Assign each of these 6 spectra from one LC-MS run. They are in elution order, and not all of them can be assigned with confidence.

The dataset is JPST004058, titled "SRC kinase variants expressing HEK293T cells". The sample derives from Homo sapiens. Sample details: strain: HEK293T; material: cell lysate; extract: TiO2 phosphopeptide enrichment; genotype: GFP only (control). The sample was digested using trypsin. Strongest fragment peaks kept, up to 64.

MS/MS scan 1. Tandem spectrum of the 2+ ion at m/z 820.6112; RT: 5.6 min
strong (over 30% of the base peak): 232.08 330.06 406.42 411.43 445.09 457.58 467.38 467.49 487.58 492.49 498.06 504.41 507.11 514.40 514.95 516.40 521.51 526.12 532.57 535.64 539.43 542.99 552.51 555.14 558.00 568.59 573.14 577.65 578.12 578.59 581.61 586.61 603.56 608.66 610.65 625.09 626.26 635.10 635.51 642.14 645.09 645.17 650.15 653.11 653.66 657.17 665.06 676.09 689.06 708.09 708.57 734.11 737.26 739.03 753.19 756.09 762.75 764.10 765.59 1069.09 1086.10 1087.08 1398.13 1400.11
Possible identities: unknown
Observed mass: 1639.208 Da

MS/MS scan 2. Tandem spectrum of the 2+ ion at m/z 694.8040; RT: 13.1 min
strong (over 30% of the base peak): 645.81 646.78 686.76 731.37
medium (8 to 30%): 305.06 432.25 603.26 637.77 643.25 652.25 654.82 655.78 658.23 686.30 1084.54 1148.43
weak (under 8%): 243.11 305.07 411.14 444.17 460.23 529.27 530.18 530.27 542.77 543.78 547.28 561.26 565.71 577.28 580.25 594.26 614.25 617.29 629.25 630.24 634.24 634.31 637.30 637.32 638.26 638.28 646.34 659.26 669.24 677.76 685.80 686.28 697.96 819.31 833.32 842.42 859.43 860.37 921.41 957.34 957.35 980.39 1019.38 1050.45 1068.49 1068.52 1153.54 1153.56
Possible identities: no peptide assigned
Observed mass: 1387.593 Da

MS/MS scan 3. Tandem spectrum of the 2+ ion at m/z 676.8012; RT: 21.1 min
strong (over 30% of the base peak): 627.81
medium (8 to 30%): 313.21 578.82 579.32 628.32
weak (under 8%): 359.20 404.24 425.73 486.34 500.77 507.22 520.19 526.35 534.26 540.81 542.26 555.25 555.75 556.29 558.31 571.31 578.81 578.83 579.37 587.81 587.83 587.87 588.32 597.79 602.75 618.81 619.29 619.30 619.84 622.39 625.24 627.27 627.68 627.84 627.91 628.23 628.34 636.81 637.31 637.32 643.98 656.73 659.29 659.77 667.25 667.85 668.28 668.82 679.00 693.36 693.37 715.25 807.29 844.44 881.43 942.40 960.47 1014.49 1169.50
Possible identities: no confident match
Observed mass: 1351.588 Da

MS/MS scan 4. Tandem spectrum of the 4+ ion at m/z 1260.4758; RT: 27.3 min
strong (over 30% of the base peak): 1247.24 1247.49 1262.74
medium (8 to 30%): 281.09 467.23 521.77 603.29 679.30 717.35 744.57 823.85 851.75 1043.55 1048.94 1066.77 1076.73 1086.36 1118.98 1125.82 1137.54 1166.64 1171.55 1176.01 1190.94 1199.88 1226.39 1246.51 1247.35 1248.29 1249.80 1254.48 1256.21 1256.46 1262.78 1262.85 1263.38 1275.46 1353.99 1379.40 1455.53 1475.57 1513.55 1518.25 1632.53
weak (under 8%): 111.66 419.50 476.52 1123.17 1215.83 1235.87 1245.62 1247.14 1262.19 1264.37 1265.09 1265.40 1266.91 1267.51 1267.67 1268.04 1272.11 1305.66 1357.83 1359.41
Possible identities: unknown
Observed mass: 5037.874 Da

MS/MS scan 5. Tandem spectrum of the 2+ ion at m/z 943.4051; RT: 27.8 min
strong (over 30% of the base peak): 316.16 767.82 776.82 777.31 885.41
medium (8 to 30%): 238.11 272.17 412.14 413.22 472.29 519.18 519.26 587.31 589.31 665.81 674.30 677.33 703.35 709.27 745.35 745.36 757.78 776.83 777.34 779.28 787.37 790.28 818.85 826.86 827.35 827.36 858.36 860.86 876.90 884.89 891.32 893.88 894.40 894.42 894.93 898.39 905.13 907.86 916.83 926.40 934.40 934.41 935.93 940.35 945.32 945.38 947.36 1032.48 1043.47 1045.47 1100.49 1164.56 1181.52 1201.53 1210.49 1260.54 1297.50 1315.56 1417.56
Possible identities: unknown
Observed mass: 1884.796 Da

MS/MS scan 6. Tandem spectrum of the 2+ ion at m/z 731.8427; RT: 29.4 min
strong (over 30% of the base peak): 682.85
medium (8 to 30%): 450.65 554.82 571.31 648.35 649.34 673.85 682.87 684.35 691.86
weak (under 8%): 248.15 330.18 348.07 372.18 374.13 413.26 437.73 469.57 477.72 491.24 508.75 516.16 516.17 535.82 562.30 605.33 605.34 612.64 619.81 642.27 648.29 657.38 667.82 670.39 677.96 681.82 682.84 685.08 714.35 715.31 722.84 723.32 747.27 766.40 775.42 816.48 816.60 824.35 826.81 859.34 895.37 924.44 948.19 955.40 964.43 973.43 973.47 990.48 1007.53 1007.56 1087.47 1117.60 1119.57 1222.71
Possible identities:
1. GDDGKLGATGPMGMR, 0.50
Observed mass: 1461.671 Da
Annotation: [(648.29, "y6"), (990.48, "y10"), (714.35, "b8"), (973.47, "y10-17"), (722.84, "prec-18^2"), (723.32, "prec-17^2")]